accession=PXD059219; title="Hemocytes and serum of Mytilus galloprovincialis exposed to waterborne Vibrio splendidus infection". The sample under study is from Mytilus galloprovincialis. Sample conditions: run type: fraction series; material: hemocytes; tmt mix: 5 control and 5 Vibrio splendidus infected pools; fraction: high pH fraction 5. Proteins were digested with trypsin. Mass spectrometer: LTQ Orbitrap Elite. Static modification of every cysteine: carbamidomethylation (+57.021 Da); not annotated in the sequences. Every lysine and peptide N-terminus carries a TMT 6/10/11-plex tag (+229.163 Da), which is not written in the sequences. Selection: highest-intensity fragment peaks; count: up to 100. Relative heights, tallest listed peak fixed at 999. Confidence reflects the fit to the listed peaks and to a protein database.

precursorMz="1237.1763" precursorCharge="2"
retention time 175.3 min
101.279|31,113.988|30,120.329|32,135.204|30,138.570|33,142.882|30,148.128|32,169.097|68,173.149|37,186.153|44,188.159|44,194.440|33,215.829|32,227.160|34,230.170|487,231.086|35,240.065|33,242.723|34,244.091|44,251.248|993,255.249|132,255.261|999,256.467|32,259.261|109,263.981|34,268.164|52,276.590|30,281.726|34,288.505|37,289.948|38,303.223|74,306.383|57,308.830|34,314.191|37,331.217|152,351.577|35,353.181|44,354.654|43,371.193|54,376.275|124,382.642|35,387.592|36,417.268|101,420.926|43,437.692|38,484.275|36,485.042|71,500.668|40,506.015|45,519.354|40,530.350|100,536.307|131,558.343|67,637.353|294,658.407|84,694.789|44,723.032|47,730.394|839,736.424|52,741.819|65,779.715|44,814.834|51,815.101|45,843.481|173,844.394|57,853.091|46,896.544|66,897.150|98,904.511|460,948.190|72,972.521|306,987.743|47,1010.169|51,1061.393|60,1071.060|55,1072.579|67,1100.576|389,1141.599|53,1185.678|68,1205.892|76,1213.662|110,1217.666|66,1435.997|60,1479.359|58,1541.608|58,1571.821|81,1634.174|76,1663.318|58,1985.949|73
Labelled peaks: y1 at 376.275, y2 at 536.307, y3 at 637.353, y4 at 736.424, y6 at 904.511, b1 at 331.217, b3 at 558.343, b5 at 730.394, b6 at 843.481, b7 at 972.521, b8 at 1100.576, b9 at 1213.662, a1 at 303.223, a2 at 417.268, a3 at 530.350, a8 at 1072.579, internal PAV at 268.164, internal IEQ-H2O at 353.181, internal IEQ at 371.193, internal IEQL at 484.275, whole tag at 230.170
Best hit: TNLGDIEQLLQDPAVTCK [confident, 99%]
Mass error: +3.3 ppm; Explained intensity: 44%; Protein: C-type lectin domain-containing protein (MGAL_10B066371, A0A8B6DQ42); Precursor neutral mass: 2472.338 Da